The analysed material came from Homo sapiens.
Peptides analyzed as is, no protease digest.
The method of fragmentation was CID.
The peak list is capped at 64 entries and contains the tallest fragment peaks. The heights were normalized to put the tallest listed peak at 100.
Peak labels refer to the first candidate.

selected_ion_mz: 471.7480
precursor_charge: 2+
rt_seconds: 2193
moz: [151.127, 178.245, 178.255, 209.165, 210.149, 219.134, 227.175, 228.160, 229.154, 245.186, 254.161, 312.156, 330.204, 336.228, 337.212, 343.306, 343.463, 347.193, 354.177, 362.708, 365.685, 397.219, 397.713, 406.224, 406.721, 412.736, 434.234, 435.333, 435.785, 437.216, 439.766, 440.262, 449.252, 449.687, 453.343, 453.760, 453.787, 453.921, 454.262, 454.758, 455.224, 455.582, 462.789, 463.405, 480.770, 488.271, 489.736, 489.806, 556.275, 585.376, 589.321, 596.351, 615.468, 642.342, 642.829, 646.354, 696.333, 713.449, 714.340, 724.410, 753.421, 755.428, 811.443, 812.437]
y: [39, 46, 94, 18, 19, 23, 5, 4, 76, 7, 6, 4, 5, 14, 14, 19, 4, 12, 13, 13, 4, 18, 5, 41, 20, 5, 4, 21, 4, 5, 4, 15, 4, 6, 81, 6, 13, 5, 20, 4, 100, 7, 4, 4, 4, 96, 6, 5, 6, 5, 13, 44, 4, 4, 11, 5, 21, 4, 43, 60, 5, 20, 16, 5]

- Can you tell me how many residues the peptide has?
  Its length is 10 residues.

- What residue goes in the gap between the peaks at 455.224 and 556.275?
  The residue matching the gap of 101.051 is threonine (T), residue mass 101.048.

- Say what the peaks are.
  m/z 455.224: b5
m/z 488.271: y5
m/z 229.154: y2
m/z 714.340: b8
m/z 696.333: b8-H2O
m/z 354.177: b4
m/z 589.321: y6
m/z 556.275: b6
m/z 437.216: b5-H2O
m/z 330.204: y3
m/z 642.342: y7-H2O

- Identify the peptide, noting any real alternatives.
  GPQATTGTPL
Confidence: 99%
Probably co-isolated: RPSVGVQSL/2 at m/z 471.77, with y2 219.134, b2 254.161, y3 347.193, b4 440.262, b6 596.351, b7 724.410, b8 811.443